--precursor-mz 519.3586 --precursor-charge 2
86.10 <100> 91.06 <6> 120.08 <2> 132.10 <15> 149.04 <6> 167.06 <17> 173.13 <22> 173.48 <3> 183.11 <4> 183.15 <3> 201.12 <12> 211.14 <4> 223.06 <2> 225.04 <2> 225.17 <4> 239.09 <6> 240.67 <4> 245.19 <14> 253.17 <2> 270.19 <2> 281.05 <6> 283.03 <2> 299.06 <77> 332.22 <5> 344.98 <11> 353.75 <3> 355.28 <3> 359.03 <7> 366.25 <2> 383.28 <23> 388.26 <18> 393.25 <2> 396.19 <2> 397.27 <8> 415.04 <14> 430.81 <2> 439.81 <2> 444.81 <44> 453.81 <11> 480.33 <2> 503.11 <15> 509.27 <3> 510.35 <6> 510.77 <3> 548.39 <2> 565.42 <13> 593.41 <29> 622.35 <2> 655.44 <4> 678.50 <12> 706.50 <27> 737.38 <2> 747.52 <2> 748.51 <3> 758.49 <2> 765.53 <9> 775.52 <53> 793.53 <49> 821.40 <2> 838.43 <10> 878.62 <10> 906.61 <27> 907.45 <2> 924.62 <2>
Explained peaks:
- immonium L/I, 86.10
- y1, 132.10
- int(LS-28), 173.13
- int(LS-18), 183.11
- int(LP-28), 183.15
- int(LS), 201.12
- int(LP), 211.14
- b4^2+, 240.67
- y2, 245.19
- b2-17, 253.17
- b2, 270.19
- y3, 332.22
- b6^2+, 353.75
- a3, 355.28
- b3-17, 366.25
- b3, 383.28
- b7-18^2+, 388.26
- b7^2+, 397.27
- b8-18^2+, 444.81
- b8^2+, 453.81
- b4, 480.33
- precursor-18^2+, 510.35
- a5, 565.42
- b5, 593.41
- y6, 655.44
- a6, 678.50
- b6, 706.50
- a7, 765.53
- b7-18, 775.52
- b7, 793.53
- a8, 878.62
- b8, 906.61
Best match: RLLPLLSLI
Posterior probability: 99%
Mods: none
Calculated mass: 1036.7009 Da
Mass error: +1.7 ppm
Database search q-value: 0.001
Source protein: Mitochondrial outer membrane protein SLC25A46 (SLC25A46, Q96AG3)
Residues: 257-265
Organism: Homo sapiens
Precursor neutral mass: 1036.703 Da

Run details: This one is from Homo sapiens. The sample: run type: fraction series; strain: SK-N-MC expressing HLA-A*02:01; material: cells; health: Ewing sarcoma; treatment: interferon gamma; dose: 100 IU/mL; time: 24 h; extract: HLA class I peptides (bb7.2 immunoprecipitation); fraction: 5. Protease digestion: not performed. Note that the data were acquired on Orbitrap Fusion with HCD fragmentation.